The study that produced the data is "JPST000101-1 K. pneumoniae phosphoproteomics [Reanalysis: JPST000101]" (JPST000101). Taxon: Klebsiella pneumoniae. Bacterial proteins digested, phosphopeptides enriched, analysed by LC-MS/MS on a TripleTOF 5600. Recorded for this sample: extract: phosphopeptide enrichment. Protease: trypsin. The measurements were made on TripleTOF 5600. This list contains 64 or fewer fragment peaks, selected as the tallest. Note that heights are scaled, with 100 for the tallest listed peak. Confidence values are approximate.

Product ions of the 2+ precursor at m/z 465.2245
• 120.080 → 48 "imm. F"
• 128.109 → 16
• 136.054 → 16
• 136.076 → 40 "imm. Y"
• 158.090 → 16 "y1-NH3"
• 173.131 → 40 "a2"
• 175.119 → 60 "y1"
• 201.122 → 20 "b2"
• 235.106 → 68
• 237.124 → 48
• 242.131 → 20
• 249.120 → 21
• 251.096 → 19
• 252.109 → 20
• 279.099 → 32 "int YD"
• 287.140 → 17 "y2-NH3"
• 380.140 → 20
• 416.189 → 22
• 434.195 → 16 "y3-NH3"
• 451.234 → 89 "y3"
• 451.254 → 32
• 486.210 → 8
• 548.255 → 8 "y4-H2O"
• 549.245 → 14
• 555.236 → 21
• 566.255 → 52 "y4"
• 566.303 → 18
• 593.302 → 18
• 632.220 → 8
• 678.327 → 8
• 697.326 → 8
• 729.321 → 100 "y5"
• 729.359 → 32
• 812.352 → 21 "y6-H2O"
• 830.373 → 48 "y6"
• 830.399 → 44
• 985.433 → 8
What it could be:
1. VTYDFER | 99%
Precursor mass error: +5.8 ppm